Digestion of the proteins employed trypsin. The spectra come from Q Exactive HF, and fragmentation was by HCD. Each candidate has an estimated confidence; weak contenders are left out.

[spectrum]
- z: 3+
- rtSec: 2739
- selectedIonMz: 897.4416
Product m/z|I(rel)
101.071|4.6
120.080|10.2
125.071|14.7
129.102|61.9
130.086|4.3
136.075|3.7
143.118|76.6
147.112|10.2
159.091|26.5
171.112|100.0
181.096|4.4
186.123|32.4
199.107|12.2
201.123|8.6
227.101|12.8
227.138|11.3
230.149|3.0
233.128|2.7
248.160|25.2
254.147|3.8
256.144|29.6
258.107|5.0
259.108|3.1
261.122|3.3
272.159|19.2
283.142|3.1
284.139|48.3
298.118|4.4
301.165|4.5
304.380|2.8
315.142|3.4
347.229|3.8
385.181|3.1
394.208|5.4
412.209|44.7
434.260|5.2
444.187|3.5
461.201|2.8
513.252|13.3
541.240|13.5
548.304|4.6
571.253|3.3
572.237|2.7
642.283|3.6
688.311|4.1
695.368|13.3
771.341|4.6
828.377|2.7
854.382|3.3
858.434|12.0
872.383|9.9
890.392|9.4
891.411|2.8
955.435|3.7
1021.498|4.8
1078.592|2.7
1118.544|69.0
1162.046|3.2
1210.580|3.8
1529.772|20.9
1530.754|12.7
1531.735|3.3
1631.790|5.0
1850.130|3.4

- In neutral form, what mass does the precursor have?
  2689.303 Da. Working: subtract the proton mass 1.00728 from the m/z, then multiply by 3.

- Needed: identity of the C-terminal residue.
  K, lysine.

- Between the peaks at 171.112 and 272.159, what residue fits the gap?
  Gap: 101.047 | Match: threonine (T) | Residue mass: 101.048

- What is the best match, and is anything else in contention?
  AVTPWQEFTTPEGKPYYFNSVTK
P(correct): 0.99

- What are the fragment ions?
  101.07 (imm(Q)), 120.08 (imm(F)), 129.10 (y1-H2O), 130.09 (y1-NH3), 136.08 (imm(Y)), 143.12 (a2), 147.11 (y1), 159.09 (imm(W)), 171.11 (b2), 181.10 (internal-TP-H2O), 186.12 (internal-GK), 199.11 (internal-TP), 201.12 (internal-VT), 227.10 (internal-PE), 230.15 (y2-H2O), 233.13 (internal-PY-CO), 248.16 (y2), 254.15 (b3-H2O), 256.14 (internal-PW-CO), 258.11 (internal-QE), 261.12 (internal-PY), 272.16 (b3), 284.14 (internal-PW), 315.14 (internal-WQ), 347.23 (y3), 434.26 (y4), 444.19 (internal-WQE), 541.24 (internal-PWQE), 548.30 (y5), 571.25 (internal-PYYF), 688.31 (internal-PWQEF), 695.37 (y6), 858.43 (y7), 1021.50 (y8), 1118.54 (y9), 1529.77 (y13)

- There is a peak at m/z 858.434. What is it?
  The signal at m/z 858.434 is annotated y7: the last 7 residues (YFNSVTK), charge 1+.

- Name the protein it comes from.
  Uncharacterized protein (PCOR1329_LOCUS76835, A0ABN9XHR1, Prorocentrum cordatum), residues 100 to 122.

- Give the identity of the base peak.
  The m/z 171.112 peak is b2, meaning the first 2 residues (AV), charge 1+.

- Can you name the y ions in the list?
  y1, y2, y3, y4, y5, y6, y7, y8, y9 and y13.